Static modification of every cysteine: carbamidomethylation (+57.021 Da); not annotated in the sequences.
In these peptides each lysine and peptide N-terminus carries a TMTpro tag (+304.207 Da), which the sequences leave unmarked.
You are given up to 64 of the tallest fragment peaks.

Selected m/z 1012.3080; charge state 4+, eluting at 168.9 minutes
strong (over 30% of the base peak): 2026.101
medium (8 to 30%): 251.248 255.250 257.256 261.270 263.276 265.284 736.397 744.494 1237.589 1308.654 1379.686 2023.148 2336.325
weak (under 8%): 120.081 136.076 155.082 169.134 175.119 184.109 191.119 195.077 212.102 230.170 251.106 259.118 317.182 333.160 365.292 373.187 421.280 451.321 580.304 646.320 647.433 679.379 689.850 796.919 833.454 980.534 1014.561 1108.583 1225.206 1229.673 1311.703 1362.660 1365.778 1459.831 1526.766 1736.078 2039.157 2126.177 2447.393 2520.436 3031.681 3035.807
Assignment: GSMVGPFQEAAFALPISGMDKPVFTDPPVK [confident, 99%]
PTMs: only the fixed ones
Elemental formula: C168[13C]21H296N36[15N]6O50S2
Precursor mass error: +3.7 ppm
Bonds covered: 17 of 29
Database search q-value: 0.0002
Residues the ladder does not order: G1-M3, E9-A10, P15-I16, G18-D20, K21-D26, P28-V29
What each peak is: 451.32: y1, 647.43: y3, 744.49: y4, 1736.08: y10, 2039.16: y13, 2126.18: y14, 2336.33: y16, 1225.21: y17(2+), 2520.44: y18, 580.30: b3, 679.38: b4, 736.40: b5, 833.45: b6, 980.53: b7, 1108.58: b8, 1308.65: b10, 1379.69: b11, 1526.77: b12, 1362.66: b11-NH3, 421.28: a2, 373.19: int PFQ, 120.08: imm(F)

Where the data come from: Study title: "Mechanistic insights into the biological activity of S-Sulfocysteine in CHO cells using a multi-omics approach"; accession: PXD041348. Source species: Cricetulus griseus. Conditions of this sample: run type: fraction series; strain: CHO-K1 GS; material: cells; extract: tryptic peptides, high pH reversed-phase fraction; fraction: fraction 4. Protein digestion was performed with trypsin. The instrument was timsTOF Pro.